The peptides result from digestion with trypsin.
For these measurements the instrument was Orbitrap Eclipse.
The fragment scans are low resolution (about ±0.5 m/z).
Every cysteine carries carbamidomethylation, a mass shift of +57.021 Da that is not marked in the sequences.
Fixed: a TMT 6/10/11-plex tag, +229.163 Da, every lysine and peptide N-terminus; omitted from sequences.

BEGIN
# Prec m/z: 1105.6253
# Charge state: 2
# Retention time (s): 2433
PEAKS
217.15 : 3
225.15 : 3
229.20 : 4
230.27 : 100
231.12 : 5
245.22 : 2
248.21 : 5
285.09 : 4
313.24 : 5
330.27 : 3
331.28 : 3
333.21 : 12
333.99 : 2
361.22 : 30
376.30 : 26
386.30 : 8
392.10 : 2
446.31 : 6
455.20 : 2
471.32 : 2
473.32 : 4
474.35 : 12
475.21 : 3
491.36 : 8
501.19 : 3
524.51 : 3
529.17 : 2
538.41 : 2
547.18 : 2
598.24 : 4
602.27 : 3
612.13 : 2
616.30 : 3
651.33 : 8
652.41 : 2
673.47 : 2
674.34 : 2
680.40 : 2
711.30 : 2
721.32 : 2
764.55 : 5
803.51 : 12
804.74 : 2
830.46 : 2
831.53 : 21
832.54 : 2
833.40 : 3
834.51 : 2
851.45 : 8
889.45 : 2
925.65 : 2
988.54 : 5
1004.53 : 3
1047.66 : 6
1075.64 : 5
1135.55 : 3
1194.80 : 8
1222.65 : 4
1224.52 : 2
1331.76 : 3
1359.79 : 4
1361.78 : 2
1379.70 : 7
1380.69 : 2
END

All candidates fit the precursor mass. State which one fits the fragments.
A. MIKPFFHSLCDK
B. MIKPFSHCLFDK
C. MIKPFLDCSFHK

Candidate A, MIKPFFHSLCDK. b and y ion matches: 17 for A, 10 for B and 9 for C.

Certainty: confident, 99%
Fragment ions:
376.30  y1
491.36  y2
651.33  y3
764.55  y4
851.45  y5
988.54  y6
1135.55  y7
1379.70  y9
361.22  b1
474.35  b2
831.53  b3
1075.64  b5
1222.65  b6
1359.79  b7
473.32  y2-H2O
833.40  y5-H2O
1361.78  y9-H2O
333.21  a1
446.31  a2
803.51  a3
1047.66  a5
1194.80  a6
475.21  b2 M+1
652.41  y3 M+1
832.54  b3 M+1
1380.69  y9 M+1